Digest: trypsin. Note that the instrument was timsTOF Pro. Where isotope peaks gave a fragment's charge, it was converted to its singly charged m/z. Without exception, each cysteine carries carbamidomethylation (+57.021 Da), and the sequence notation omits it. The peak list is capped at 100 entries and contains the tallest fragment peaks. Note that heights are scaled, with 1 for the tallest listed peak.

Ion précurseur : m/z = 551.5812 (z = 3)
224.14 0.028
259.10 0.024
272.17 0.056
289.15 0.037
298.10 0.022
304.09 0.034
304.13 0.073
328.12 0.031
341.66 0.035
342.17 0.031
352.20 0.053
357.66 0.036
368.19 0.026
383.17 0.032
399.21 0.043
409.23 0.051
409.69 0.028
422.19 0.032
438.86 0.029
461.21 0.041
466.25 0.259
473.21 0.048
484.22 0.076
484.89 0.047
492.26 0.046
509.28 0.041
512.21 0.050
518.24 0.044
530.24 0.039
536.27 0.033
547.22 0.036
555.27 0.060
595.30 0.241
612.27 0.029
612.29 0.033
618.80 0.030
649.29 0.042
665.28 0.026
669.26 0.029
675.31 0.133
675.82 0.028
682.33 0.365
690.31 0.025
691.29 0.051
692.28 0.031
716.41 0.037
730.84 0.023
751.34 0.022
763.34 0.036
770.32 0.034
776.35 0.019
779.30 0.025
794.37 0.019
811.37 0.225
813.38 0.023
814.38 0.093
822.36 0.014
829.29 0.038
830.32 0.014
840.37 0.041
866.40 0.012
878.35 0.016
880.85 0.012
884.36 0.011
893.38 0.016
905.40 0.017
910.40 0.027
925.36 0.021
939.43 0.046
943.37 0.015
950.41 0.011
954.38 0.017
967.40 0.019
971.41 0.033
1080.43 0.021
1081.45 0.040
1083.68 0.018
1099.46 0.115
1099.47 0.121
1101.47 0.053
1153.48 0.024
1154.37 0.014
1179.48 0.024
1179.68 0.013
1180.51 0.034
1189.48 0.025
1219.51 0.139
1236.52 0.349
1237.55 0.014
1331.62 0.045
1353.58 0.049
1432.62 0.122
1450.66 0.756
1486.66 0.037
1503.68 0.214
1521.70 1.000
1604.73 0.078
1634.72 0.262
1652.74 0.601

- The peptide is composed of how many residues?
  Residues: 14.

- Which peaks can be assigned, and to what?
  y2 +PR: 272.17
y3 +H: 409.23
y4 +G: 466.25
y5 +E: 595.30
y6 +S: 682.33
y7 +E: 811.37
y8 +Q: 939.43
y9 +C: 1099.46
y10 +H: 1236.52
y11^2 +L: 675.31
y12 +T: 1450.66
y12^3: 484.22
y13 +A: 1521.70
b6^2: 357.66
b8 +QE: 971.41
b12^2: 691.29
y5-H2O^2: 289.15
y8-H2O^2: 461.21
y9-H2O: 1081.45
y10-NH3: 1219.51
y13-H2O: 1503.68
b4-H2O: 399.21
b5-H2O: 536.27
b8-NH3: 954.38
p: 1652.74
internal HC: 298.10
internal TLH: 352.20

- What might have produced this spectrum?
  MATLHCQESEGHPR
Est. probability: 99%
Lower-ranked matches: none found